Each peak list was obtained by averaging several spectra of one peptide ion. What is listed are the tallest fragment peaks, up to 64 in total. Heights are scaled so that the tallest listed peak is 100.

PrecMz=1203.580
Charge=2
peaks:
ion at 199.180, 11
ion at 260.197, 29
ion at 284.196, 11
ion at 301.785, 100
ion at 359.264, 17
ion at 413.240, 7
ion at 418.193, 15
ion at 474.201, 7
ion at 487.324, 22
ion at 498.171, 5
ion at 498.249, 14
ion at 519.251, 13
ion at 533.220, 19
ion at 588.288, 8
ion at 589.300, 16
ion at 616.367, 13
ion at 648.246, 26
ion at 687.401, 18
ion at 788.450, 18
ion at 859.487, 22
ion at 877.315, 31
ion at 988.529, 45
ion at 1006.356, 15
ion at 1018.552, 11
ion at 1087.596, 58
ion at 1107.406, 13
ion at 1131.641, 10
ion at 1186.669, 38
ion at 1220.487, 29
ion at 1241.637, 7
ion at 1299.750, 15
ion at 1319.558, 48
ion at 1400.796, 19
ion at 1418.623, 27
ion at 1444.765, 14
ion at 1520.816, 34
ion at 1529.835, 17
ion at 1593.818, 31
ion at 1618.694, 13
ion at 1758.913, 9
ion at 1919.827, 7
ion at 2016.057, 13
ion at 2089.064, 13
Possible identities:
* KSSDDDNDETLVVEATAEQVLK (prob. 99%)
Formula: C99H164N26O43
Theoretical neutral mass: 2405.1446 Da
Bonds covered: 16 of 21
Residues whose order the peaks leave open: K1-D4, N7-D8, L21-K22
Peak identities: 260.197: y2; 359.264: y3; 418.193: b4; 487.324: y4; 533.220: b5; 616.367: y5; 648.246: b6; 687.401: y6; 788.450: y7; 859.487: y8; 877.315: b8; 988.529: y9; 1006.356: b9; 1087.596: y10; 1107.406: b10; 1186.669: y11; 1220.487: b11; 1299.750: y12; 1319.558: b12; 1400.796: y13; 1418.623: b13; 1529.835: y14; 1618.694: b15; 1758.913: y16; 1919.827: b18

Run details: Species sampled: Escherichia coli. Tandem mass spectra were obtained by HCD.